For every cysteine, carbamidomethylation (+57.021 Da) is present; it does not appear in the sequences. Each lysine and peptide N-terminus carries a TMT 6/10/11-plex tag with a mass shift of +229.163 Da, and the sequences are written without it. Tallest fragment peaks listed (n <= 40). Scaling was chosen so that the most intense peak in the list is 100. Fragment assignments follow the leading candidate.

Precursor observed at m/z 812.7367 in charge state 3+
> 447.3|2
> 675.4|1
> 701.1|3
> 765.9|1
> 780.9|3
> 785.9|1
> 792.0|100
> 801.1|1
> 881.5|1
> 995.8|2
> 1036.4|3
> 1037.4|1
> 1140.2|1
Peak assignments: y2+ +AK at 447.3, y4+ +ID at 675.4, y11++ at 701.1, b5+ at 792.0, b7+ +ED at 1036.4, b16++ at 995.8, b7+ isotope at 1037.4
Proposed sequence: MATMQEDPVASSHFIDAK
Certainty: 0.60
Next best: none found
Observed mass: 2435.188 Da

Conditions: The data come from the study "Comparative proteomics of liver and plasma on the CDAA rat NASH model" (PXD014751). Species: Rattus norvegicus. Sample details: strain: Han Wistar (RjHan:WI); time: 12 weeks on diet; diet: CDAA and CSAA animals mixed in one TMT plex. The protease used was trypsin. The instrument in this experiment was Orbitrap Fusion Lumos; ions were fragmented by CID. Fragment m/z values are accurate only to about 0.5.